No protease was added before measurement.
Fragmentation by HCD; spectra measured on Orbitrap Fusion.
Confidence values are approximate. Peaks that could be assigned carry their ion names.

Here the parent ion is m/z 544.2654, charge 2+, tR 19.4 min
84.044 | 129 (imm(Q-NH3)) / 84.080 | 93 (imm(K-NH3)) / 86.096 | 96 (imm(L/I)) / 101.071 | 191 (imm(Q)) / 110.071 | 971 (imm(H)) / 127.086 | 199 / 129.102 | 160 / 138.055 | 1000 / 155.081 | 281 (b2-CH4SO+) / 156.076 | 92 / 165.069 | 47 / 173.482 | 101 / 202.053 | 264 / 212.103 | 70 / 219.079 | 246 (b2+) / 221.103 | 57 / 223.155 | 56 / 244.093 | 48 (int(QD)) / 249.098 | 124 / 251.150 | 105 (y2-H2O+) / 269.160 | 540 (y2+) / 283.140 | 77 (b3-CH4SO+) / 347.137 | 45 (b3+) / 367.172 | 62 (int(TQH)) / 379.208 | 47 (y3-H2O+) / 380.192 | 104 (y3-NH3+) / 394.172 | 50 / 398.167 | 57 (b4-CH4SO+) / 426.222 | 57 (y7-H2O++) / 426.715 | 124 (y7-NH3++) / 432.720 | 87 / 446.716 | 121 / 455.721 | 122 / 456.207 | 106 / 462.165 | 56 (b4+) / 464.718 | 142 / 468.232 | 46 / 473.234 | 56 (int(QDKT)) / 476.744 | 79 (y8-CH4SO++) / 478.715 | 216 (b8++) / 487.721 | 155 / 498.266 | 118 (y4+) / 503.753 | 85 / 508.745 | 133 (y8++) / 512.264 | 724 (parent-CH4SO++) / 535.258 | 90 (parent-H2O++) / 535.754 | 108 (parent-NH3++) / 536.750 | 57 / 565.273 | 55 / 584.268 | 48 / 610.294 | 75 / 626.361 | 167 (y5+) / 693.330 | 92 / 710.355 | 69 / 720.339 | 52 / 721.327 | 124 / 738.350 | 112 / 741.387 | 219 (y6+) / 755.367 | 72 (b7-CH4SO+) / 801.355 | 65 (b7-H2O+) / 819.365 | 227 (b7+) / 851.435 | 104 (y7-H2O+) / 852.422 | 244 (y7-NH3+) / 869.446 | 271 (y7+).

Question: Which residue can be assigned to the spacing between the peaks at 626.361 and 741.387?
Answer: The gap equals 115.026 and corresponds to aspartate (D), which has a residue mass of 115.027.

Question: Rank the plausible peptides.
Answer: AM[+15.9949]QDKTQHL
Chance of being right: 99%

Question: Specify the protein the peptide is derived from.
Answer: Macoilin (MACO1, Q8N5G2), residues 560 to 568.

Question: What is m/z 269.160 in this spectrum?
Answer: Ion y2+ is the peak at m/z 269.160: the last 2 residues (HL), charge 1+.

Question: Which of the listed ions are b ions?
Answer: b2, b3, b4, b7 and b8.

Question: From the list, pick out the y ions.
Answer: y2, y4, y5, y6, y7 and y8.